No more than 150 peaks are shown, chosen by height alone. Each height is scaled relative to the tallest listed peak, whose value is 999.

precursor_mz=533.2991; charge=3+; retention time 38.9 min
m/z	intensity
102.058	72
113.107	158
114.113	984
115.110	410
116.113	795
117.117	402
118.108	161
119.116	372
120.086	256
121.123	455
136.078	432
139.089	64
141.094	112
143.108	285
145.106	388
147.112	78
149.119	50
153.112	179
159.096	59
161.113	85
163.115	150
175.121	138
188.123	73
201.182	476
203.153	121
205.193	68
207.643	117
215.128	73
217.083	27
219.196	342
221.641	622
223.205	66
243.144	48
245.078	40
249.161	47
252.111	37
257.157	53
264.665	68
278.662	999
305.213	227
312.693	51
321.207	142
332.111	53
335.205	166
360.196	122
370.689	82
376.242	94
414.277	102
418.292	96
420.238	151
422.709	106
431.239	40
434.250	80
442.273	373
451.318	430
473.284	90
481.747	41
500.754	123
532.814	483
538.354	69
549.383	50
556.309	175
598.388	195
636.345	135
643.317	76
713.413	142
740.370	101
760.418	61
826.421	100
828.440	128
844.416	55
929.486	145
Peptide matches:
1. (+304.21)-HNLTDDFK(+304.21), confident
Modified residues: an iTRAQ 8-plex tag on the N-terminus and an iTRAQ 8-plex tag on K8 | Molecular formula: C57[13C]14H112N18[15N]2O21 | Calculated monoisotopic mass: 1596.8721 Da | Residues the ladder does not order: none
Fragment assignments: tag reporter at 113.107; tag reporter at 114.113; tag reporter at 115.110; tag reporter at 116.113; tag reporter at 117.117; tag reporter at 118.108; tag reporter at 119.116; b1++ at 221.641; b2++ at 278.662; whole tag at 305.213; TDD internal at 332.111; b3++ at 335.205; a1+ at 414.277; b1+ at 442.273; y1+ at 451.318; b6++ at 500.754; b2+ at 556.309; y2+ at 598.388; y3+ at 713.413; y4+ at 828.440; y5+ at 929.486

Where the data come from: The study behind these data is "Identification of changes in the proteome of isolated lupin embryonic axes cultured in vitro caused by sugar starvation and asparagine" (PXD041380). Species listed for the study: Lupinus albus and Lupinus mutabilis. The study asks how sugar starvation and asparagine feeding change the proteome of lupin embryonic axes, with a focus on lipid breakdown, peroxisomes and autophagy. Embryonic axes of white lupin and Andean lupin were isolated from imbibed seeds and cultured for 96 h in the dark on Heller medium with or without 60 mM sucrose, each with or without 35 mM asparagine. Proteins were compared by multiplexed iTRAQ labelling in three independent experiments. Conditions of this sample: material: embryonic axes; time: 96 h in vitro culture; medium: Heller medium. Protease: trypsin. Instrument for these spectra: Q Exactive.